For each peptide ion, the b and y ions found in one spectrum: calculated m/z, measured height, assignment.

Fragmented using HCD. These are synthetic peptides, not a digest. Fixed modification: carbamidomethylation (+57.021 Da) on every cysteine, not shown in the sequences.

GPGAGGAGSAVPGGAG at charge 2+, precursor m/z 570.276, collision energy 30
- 147.0764 <60> "y2"
- 155.0815 <90> "b2"
- 204.0979 <30> "y3"
- 212.1030 <190> "b3"
- 261.1194 <50> "y4"
- 283.1401 <230> "b4"
- 340.1616 <30> "b5"
- 358.1721 <999> "y5"
- 457.2405 <20> "y6"
- 468.2201 <30> "b7"
- 525.2416 <20> "b8"
- 612.2736 <20> "b9"
- 683.3107 <90> "b10"
- 782.3792 <350> "b11"
- 993.4749 <70> "b14"

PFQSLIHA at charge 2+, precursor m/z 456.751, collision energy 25
- 227.1139 <779> "y2"
- 245.1284 <619> "b2"
- 340.1979 <170> "y3"
- 373.1870 <350> "b3"
- 408.2242 <70> "y7^2+"
- 453.2820 <70> "y4"
- 460.2191 <90> "b4"
- 540.3140 <460> "y5"
- 573.3031 <220> "b5"
- 668.3726 <999> "y6"
- 686.3872 <290> "b6"
- 815.4410 <959> "y7"

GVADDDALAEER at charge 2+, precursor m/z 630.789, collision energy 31
- 157.0972 <809> "b2"
- 175.1190 <210> "y1"
- 228.1343 <220> "b3"
- 304.1616 <250> "y2"
- 343.1612 <90> "b4"
- 433.2041 <230> "y3"
- 458.1881 <50> "b5"
- 504.2412 <779> "y4"
- 617.3253 <629> "y5"
- 644.2522 <30> "b7"
- 688.3624 <490> "y6"
- 757.3363 <10> "b8"
- 803.3893 <450> "y7"
- 918.4163 <539> "y8"
- 1033.4432 <719> "y9"
- 1086.4586 <40> "b11"
- 1104.4803 <999> "y10"

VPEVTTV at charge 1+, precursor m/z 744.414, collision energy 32
- 197.1284 <170> "b2"
- 219.1339 <60> "y2"
- 320.1816 <40> "y3"
- 326.1711 <999> "b3"
- 419.2500 <20> "y4"
- 425.2395 <290> "b4"
- 526.2871 <130> "b5"
- 627.3348 <80> "b6"
- 645.3454 <180> "y6"